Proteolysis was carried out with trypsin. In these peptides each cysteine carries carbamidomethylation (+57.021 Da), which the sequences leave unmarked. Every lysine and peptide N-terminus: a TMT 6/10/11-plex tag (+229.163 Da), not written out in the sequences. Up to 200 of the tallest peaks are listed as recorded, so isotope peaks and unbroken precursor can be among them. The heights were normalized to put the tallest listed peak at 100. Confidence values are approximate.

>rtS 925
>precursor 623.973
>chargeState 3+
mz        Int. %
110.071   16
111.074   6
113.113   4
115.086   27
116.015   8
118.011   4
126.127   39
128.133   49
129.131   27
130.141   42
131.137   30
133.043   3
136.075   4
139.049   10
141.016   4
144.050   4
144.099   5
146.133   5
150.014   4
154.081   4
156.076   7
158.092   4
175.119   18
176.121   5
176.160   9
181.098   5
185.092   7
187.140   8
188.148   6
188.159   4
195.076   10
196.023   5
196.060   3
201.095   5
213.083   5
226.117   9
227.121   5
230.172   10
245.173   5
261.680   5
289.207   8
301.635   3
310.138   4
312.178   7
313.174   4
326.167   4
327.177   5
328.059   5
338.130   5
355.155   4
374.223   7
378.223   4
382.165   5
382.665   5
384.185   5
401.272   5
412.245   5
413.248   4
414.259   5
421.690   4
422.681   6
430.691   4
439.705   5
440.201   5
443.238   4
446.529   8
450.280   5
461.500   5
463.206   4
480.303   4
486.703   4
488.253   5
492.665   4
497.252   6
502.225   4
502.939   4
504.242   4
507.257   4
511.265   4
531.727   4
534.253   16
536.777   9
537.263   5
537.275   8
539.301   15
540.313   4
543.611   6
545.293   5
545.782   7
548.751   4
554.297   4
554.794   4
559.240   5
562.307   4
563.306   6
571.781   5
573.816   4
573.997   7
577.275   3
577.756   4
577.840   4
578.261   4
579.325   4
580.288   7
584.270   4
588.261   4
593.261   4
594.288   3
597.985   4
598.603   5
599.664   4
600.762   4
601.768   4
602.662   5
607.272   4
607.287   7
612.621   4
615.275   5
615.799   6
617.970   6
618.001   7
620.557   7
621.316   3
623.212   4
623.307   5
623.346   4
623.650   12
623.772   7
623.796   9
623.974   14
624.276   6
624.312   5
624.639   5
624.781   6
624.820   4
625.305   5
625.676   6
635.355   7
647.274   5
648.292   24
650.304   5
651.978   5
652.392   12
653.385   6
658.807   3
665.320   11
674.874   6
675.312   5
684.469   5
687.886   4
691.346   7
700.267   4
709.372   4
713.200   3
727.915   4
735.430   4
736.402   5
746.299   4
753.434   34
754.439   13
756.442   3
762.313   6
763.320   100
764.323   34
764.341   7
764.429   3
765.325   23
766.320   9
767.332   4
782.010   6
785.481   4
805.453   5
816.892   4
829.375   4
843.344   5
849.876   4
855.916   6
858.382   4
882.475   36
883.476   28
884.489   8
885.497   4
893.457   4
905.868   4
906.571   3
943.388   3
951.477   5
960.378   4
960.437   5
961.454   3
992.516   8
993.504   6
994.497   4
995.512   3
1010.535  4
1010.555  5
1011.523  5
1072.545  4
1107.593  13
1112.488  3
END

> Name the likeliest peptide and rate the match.
SGCNDPQETLQVHR [99%]

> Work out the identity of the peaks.
110.071 immonium H, 126.127 reporter, 128.133 reporter, 129.131 reporter, 130.141 reporter, 131.137 reporter, 133.043 immonium C(cam), 158.092 y1-NH3, 175.119 y1, 176.121 y1 13C, 226.117 internal PQ, 289.207 a1, 312.178 y2, 374.223 b2, 497.252 y8-NH3++, 534.253 b3, 539.301 y4, 545.293 y9-H2O++, 545.782 y9-NH3++, 554.297 y9++, 554.794 y9++ 13C, 617.970 precursor-H2O+++, 623.974 precursor+++, 624.312 precursor+++ 13C, 635.355 y5-NH3, 648.292 b4, 652.392 y5, 735.430 y6-H2O, 736.402 y6-NH3, 746.299 b5-NH3, 753.434 y6, 754.439 y6 13C, 763.320 b5, 764.323 b5 13C, 765.325 b5 13C2, 843.344 b6-NH3, 882.475 y7, 883.476 y7 13C, 992.516 y8-H2O, 993.504 y8-NH3, 1010.555 y8, 1107.593 y9

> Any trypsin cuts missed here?
It has none.

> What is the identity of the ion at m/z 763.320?
The peak at m/z 763.320 is b5: the first 5 residues (SGCND), charge 1+.

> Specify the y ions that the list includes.
y1, y2, y4, y5, y6, y7, y8 and y9.